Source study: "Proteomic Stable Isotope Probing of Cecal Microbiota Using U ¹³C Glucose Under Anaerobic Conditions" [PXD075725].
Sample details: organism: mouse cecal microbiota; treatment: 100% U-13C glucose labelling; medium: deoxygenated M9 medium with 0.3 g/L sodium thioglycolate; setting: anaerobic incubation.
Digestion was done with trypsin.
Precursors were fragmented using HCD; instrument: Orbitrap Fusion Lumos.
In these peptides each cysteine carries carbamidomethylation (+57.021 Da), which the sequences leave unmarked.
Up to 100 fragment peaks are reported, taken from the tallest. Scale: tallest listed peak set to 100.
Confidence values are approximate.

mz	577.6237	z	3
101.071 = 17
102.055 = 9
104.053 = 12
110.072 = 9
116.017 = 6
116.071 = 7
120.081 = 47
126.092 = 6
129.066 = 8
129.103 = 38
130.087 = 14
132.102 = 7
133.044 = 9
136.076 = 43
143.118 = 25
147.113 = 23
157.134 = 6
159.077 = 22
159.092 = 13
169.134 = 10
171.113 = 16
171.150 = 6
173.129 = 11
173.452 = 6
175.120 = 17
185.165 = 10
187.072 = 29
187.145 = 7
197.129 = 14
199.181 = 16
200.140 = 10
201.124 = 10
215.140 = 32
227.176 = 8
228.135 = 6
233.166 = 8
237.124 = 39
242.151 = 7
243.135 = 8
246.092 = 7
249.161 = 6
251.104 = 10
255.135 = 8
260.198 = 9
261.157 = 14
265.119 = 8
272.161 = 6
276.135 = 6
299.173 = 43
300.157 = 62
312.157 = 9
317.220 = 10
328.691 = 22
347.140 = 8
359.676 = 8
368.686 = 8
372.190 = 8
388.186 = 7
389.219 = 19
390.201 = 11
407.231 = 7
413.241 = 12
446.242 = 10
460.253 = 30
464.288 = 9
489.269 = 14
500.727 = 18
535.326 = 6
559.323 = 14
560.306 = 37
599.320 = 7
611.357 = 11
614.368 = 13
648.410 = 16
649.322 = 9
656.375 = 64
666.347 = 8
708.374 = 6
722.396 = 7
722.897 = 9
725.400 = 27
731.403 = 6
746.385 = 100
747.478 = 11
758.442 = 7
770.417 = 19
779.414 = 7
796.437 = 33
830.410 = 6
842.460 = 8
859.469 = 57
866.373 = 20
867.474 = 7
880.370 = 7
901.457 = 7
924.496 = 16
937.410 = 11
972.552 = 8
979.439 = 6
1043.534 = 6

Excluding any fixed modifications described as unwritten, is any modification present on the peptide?
No reportable modification.

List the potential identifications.
EISMQVAAMNPVAVDR
Probability: 99%

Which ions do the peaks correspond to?
175.120  y1
389.219  y3
460.253  y4
559.323  y5
656.375  y6
328.691  y6++
770.417  y7
901.457  y8
1043.534  y10
243.135  b2
830.410  b8
372.190  y3-NH3
312.157  b3-H2O
102.055  a1
215.140  a2
101.071  imm Q
104.053  imm M
Probably mixed in: KYIDECGAANFFGIK (3+), giving y1 147.113, y2 260.198, y3 317.220, y4 464.288, y5 611.357, b5 649.322, y6 725.400, y7 796.437, b7 866.373, y8 867.474, y9 924.496, b8 937.410